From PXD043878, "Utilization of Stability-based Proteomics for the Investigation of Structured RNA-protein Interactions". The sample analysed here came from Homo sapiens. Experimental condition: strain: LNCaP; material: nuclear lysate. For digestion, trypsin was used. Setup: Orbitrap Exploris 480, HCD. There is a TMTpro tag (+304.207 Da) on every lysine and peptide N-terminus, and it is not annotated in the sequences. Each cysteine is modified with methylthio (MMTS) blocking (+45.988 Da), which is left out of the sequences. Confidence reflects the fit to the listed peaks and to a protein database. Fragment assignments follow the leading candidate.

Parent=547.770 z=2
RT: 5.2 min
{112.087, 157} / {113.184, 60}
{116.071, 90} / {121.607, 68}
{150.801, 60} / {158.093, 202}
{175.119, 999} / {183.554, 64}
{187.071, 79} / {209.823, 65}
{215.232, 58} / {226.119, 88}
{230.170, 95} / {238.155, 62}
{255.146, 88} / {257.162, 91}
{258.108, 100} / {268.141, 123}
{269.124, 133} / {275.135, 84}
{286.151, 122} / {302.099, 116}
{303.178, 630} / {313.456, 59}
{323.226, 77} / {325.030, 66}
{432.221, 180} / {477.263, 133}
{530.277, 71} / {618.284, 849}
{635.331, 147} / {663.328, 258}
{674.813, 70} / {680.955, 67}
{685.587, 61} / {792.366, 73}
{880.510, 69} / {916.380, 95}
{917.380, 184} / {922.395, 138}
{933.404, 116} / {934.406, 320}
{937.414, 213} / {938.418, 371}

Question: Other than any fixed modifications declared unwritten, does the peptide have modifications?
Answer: Modifications to report: none.

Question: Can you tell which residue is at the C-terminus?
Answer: Arginine, i.e. R.

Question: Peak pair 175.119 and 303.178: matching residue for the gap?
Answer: The residue mass of glutamine (Q) is 128.059, which matches the gap of 128.059.

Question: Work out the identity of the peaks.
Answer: 175.119 y1, 618.284 y5, 303.178 y2, 663.328 b4, 158.093 y1-NH3, 432.221 y3, 112.087 R-NH3 immonium, 635.331 a4, 477.263 b2, 286.151 y2-NH3, 302.099 DGE internal, 258.108 EQ internal, 187.071 GE internal, 792.366 b5

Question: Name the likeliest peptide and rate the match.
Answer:
* GDGEEQR [85%]

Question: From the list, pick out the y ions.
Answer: y1, y2, y3 and y5.

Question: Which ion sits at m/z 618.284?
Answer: The peak at m/z 618.284 is y5: the last 5 residues (GEEQR), charge 1+.

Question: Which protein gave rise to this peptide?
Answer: Grainyhead-like protein 2 homolog (GRHL2, Q6ISB3), residues 177 to 183.

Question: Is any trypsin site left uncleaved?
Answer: The peptide contains none.